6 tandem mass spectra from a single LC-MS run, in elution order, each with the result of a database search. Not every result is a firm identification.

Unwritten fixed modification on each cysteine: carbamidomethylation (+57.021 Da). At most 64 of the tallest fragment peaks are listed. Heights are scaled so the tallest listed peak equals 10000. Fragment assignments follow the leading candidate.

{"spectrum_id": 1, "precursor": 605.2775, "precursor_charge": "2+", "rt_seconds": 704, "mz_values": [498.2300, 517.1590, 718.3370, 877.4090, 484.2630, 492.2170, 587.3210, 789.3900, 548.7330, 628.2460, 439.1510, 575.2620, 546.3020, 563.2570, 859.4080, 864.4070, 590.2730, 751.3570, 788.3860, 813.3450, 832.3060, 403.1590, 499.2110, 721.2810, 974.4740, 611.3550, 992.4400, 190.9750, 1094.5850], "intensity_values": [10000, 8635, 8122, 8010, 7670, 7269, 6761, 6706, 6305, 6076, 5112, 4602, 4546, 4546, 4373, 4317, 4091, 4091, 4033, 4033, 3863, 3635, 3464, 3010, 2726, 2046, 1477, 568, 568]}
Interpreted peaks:
492.2170,b5+
789.3900,y8+
546.3020,y5+
832.3060,b9-NH3+
403.1590,b4-H2O+
721.2810,b8+
Likeliest peptide: AFDSAGN(deam)GQVSR
Estimated probability: 60%
Measured neutral mass: 1208.540 Da

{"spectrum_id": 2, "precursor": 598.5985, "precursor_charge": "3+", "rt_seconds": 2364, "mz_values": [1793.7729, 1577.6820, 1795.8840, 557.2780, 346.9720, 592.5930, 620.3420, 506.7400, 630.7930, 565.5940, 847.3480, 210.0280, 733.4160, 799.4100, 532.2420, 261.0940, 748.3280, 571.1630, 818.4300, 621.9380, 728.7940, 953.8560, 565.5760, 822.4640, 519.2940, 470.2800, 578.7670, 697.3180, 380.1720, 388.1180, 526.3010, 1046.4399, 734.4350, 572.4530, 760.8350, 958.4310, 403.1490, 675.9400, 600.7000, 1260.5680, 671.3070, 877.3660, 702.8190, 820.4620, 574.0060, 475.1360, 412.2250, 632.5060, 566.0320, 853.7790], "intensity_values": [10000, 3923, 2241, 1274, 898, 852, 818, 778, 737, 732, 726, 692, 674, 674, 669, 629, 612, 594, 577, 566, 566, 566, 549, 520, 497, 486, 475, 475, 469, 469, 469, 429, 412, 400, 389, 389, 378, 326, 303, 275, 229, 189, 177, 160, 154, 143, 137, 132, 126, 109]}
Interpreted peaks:
1577.6820,y13+
592.5930,p-H2O+++
506.7400,y8++
630.7930,y10++
760.8350,y12++
403.1490,b4+
1260.5680,y10+
Likeliest peptide: TN(deam)GEMFTHTFSETYK
Estimated probability: 50%
Measured neutral mass: 1792.774 Da

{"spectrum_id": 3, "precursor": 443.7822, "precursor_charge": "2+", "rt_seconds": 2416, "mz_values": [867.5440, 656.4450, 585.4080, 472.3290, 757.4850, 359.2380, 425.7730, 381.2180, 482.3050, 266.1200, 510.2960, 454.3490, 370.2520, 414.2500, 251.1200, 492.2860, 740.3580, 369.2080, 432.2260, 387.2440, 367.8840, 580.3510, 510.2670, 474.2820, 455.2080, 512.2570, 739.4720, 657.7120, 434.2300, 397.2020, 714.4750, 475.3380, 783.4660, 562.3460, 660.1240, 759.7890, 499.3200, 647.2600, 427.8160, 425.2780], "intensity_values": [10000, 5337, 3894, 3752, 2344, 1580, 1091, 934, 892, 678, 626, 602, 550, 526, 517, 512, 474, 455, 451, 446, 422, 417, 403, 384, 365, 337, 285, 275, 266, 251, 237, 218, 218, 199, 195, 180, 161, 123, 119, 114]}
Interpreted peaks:
656.4450,y6+
585.4080,y5+
472.3290,y4+
757.4850,y7+
359.2380,y3+
510.2960,b5-NH3+
370.2520,y7-H2O++
580.3510,b6-H2O+
739.4720,y7-H2O+
397.2020,b4-NH3+
Likeliest peptide: QTALLALR selected as M+1
Estimated probability: 99%
Formula: C39H72N12O11 | Calculated monoisotopic mass: 884.5444 Da | Measured neutral mass: 885.550 Da (M+1 peak)

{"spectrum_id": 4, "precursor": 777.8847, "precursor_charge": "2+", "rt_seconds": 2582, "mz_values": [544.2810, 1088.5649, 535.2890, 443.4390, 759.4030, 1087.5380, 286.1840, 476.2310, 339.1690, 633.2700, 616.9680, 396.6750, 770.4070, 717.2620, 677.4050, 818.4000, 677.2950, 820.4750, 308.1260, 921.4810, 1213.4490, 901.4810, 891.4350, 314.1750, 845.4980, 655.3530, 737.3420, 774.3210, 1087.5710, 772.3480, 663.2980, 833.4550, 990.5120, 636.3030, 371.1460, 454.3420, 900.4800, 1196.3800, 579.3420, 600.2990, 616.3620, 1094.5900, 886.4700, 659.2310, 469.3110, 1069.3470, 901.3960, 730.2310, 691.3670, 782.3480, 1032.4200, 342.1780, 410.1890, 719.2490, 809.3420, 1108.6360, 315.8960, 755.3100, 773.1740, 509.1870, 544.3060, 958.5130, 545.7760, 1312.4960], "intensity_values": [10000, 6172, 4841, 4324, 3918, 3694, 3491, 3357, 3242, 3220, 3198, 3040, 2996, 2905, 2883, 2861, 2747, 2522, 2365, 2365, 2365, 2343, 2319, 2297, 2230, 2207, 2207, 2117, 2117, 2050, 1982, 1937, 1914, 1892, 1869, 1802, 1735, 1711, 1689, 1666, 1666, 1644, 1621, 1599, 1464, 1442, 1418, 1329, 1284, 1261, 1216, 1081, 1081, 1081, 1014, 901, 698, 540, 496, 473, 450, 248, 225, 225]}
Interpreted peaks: no ion series assigned
Likeliest peptide: unknown
Measured neutral mass: 1553.755 Da

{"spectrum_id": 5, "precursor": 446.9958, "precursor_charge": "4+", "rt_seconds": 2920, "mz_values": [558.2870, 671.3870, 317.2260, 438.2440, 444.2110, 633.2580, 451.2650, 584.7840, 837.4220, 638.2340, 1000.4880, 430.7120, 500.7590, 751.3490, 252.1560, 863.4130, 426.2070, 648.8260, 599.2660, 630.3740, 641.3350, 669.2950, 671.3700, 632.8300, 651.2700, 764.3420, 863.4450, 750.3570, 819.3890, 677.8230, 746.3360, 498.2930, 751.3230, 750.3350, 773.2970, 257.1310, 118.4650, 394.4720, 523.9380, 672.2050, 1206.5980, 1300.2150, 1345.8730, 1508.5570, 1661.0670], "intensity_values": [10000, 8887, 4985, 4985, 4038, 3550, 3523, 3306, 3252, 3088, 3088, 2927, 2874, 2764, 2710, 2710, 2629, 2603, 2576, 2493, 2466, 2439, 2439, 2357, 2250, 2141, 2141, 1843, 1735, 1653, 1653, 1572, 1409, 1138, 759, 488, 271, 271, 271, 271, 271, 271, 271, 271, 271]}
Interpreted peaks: no ion series assigned
Likeliest peptide: no confident match
Measured neutral mass: 1783.954 Da

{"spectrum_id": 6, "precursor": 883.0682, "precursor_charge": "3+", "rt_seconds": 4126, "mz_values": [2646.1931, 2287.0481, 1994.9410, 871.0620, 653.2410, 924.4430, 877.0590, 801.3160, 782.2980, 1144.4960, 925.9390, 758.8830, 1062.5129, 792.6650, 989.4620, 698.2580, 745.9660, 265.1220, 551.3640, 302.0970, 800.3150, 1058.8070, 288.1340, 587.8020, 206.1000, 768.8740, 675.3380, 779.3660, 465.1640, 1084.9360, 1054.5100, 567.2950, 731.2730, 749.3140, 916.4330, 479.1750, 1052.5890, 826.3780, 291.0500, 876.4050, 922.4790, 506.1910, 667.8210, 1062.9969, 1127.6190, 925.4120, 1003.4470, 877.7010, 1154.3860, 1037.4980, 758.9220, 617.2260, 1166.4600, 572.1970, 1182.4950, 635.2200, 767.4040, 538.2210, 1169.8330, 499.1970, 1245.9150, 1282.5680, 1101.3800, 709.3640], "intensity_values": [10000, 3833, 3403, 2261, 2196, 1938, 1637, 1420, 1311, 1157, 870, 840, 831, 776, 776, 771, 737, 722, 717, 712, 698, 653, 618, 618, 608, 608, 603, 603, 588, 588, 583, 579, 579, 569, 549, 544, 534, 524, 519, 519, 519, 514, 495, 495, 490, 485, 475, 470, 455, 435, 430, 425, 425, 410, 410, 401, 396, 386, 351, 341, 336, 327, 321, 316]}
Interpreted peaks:
2287.0481,y18+
1994.9410,y16+
653.2410,b6+
924.4430,y15++
877.0590,p-H2O+++
782.2980,b7-H2O+
1062.5129,y17++
989.4620,y16-NH3++
800.3150,b7+
768.8740,y12++
567.2950,y4+
826.3780,y13++
922.4790,y7+
506.1910,b5-H2O+
1037.4980,y8+
635.2200,b6-H2O+
Likeliest peptide: DGSTYEFPVN(deam)HTFNDNQISWFK
Estimated probability: 70%
Alternatives: DGSTYEFPVNHTFN(deam)DNQISWFK, probability 15%
Measured neutral mass: 2646.183 Da

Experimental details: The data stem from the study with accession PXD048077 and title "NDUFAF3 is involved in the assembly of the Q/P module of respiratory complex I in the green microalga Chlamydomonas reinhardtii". The sample under study is from Chlamydomonas reinhardtii. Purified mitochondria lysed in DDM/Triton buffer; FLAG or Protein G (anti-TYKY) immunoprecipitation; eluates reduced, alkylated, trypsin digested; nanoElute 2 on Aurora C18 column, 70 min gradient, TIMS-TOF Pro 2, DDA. Sample conditions: material: purified mitochondria; extract: immunoprecipitation eluate. The digestion used trypsin. Tandem mass spectra were obtained on Q Exactive.